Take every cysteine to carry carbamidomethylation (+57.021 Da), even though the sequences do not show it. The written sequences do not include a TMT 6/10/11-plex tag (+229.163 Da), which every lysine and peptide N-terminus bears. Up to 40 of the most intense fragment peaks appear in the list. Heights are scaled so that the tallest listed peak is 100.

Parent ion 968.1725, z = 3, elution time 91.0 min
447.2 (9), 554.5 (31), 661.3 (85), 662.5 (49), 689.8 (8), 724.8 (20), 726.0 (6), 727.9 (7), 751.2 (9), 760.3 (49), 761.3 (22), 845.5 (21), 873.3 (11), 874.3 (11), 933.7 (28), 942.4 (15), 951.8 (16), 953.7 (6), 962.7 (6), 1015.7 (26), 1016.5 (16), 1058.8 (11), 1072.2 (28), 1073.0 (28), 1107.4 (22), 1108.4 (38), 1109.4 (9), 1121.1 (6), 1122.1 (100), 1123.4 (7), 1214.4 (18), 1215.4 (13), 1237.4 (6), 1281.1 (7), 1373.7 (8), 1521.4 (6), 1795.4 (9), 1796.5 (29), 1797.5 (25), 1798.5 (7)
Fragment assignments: y4 at 661.3 | y5 at 760.3 | y4 13C at 662.5 | y8^2+ at 554.5 | b17^2+ at 1072.2 | b16^2+ at 1015.7 | y5 13C at 761.3 | y8 at 1107.4 | b11^2+ at 724.8 | b9 at 1214.4 | b9 13C at 1215.4 | y6 at 873.3 | b5 or b12-H2O^2+ at 751.2 | y11^2+ at 727.9 | y21^2+ at 1281.1 | y20^2+ at 1237.4
First choice: LSSSFSNFDYAAFEPHIVPSTK, probability 90%
Modified residues: only the fixed ones
Elemental formula: C129[13C]8H202N28[15N]2O39
Theoretical neutral mass: 2901.4955 Da
Precursor mass error: +0.1 ppm
Share of listed intensity explained: 49%
Measured neutral mass: 2901.496 Da
Order not shown by the fragments: S3-D9, Y10-A11, A12-E14, P15-H16, P19-K22

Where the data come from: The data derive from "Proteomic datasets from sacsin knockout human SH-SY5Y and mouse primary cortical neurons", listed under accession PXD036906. The sample was sourced from Mus musculus. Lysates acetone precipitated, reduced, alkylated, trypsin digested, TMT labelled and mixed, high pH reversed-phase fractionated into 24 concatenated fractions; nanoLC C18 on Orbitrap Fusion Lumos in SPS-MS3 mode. The peptides come from proteins digested with trypsin. For these spectra the fragmentation method was CID. MS2 resolution: low (0.5 m/z tolerance).